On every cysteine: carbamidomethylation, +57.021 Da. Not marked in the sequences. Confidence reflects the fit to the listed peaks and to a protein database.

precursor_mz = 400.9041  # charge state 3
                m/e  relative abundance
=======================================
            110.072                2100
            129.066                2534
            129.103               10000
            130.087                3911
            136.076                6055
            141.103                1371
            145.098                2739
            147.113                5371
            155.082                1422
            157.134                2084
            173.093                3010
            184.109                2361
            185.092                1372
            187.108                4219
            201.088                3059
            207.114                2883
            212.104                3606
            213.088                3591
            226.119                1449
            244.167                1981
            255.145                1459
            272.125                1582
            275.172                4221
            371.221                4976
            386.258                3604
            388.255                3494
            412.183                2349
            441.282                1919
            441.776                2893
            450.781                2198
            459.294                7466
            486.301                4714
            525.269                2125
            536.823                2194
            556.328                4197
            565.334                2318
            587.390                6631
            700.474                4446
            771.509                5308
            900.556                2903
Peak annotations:
129.066	b2
129.103	y1-H2O
130.087	y1-NH3
145.098	int(TA-CO)
147.113	y1
155.082	int(TA-H2O)
173.093	int(TA)
201.088	int(AE)
212.104	b3-H2O
272.125	int(AEA)
275.172	y3
386.258	y8++
388.255	y4
412.183	b5-H2O
441.776	y9-H2O++
450.781	y9++
459.294	y5
486.301	y10++
536.823	y11++
556.328	y12-H2O++
565.334	y12++
587.390	y6
700.474	y7
771.509	y8
900.556	y9
ID: AGTAEAIKALGAK
Confidence in the match: very strong
Modified residues: none
Monoisotopic mass: 1199.6874 Da
Precursor mass error: +2.6 ppm
Matched intensity: 71%
Backbone bonds with an ion: 11 of 12
Species: Homo sapiens
Order not shown by the fragments: G11-A12

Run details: The sample is from Homo sapiens. Fragmentation type: HCD.